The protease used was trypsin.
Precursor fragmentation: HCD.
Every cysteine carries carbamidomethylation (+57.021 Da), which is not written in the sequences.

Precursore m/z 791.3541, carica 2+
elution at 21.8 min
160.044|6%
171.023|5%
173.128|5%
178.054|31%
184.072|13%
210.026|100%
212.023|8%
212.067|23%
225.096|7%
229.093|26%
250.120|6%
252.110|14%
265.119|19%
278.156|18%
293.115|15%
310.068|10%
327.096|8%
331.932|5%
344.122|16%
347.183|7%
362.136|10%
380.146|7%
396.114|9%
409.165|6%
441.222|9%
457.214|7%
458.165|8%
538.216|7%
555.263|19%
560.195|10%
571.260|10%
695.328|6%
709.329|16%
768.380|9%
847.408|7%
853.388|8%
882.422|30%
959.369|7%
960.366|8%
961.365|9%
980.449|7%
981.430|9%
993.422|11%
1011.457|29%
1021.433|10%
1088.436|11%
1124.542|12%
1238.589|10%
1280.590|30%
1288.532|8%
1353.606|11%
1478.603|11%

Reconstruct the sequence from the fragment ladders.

For precursor m/z 791.3541 and charge 2+: neutral mass 1580.694 Da.

y series, reading in from the C-terminus, initial value water plus a proton (19.018):
y2 278.156: +259.138 = a gap, perhaps K + M
y3 441.222: +163.066 = Y
y4 555.263: +114.041 = N
y6 768.380: +213.117 = a gap, perhaps G + R, or N + V
y7 882.422: +114.042 = N
y8 1011.457: +129.035 = E
y9 1124.542: +113.085 = L/I
y10 1238.589: +114.047 = N
y11 1353.606: +115.017 = D
What is left from the last y ion to MH+: 228.09 = a gap, perhaps D + L/I, or E + V, or M + P, or N + N

b ladder, read from the N-terminal end, beginning with a proton (1.007):
b2 229.093: +228.086 = a gap, perhaps M + P, or N + N
b3 344.122: +115.029 = D
b4 458.165: +114.043 = N

Reading, N- to C-terminus: [228.086]DNLEN[213.117]NY[259.138] (unresolved stretches are given as masses). Mass does not tell L from I, so L stands for either.

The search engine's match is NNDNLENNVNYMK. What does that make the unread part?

228.086 Da is NN, whose residues add up to 228.086.
213.117 Da is NV, whose residues add up to 213.111.
259.138 Da is MK, whose residues add up to 259.135.
The whole peptide comes to 1580.689 Da, against 1580.694 measured.

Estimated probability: 99%
Peak assignments:
| m/z | ion |
|---|---|
| 212.07 | b2-NH3 |
| 229.09 | b2 |
| 278.16 | y2 |
| 327.10 | b3-NH3 |
| 344.12 | b3 |
| 441.22 | y3 |
| 458.17 | b4 |
| 555.26 | y4 |
| 768.38 | y6 |
| 882.42 | y7 |
| 1011.46 | y8 |
| 1124.54 | y9 |
| 1238.59 | y10 |
| 1353.61 | y11 |